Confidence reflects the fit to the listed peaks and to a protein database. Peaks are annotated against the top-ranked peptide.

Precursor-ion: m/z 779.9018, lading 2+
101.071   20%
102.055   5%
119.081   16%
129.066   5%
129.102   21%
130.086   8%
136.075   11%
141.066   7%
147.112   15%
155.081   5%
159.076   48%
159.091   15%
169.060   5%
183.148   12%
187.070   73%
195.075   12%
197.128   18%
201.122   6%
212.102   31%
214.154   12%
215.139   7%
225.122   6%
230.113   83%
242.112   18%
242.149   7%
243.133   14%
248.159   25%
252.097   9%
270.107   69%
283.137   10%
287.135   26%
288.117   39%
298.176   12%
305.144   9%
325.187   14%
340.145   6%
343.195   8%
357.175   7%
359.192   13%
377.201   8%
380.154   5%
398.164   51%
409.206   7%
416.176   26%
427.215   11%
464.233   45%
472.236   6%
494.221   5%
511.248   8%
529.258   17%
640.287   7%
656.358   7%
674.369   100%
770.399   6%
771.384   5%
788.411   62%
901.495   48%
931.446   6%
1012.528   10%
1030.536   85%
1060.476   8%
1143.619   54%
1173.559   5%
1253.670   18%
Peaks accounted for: {"147.11": "y1", "248.16": "y2", "377.20": "y3", "464.23": "y4", "674.37": "y6", "788.41": "y7", "901.50": "y8", "1030.54": "y9", "1143.62": "y10", "187.07": "b2", "288.12": "b3", "416.18": "b4", "529.26": "b5", "771.38": "b7", "129.10": "y1-H2O", "130.09": "y1-NH3", "359.19": "y3-H2O", "656.36": "y6-H2O", "770.40": "y7-H2O", "1012.53": "y9-H2O", "1253.67": "y11-H2O", "169.06": "b2-H2O", "270.11": "b3-H2O", "398.16": "b4-H2O", "511.25": "b5-H2O", "640.29": "b6-H2O", "159.08": "a2", "201.12": "int LS", "212.10": "int NP", "214.15": "int QI-CO", "215.14": "int IE-CO", "225.12": "int IE-H2O", "230.11": "int TQ", "242.15": "int QI", "243.13": "int IE", "298.18": "int PLS", "325.19": "int INP", "343.20": "int TQI", "357.18": "int EIN", "427.22": "int PLSE", "472.24": "int TQIE", "101.07": "immonium Q", "102.06": "immonium E"}
Peptide call: DATQIEINPLSETK
Assignment confidence: almost certain, 99%
PTMs: none | Share of listed intensity explained: 84% | Protein: Succinate--CoA ligase [ADP-forming] subunit beta, mitochondrial (DASC09_016000, A0AAV5QIG4)

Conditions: The sample was prepared from Saccharomycopsis capsularis. Sample conditions: strain: Y-17639; genotype: wild type; material: cells; medium: YM agar; time: 24 days; condition: sporulation. Protease: trypsin. Tandem mass spectra were obtained on Q Exactive. Multiply charged fragments may be listed at their singly charged m/z, since the data were charge-deconvoluted.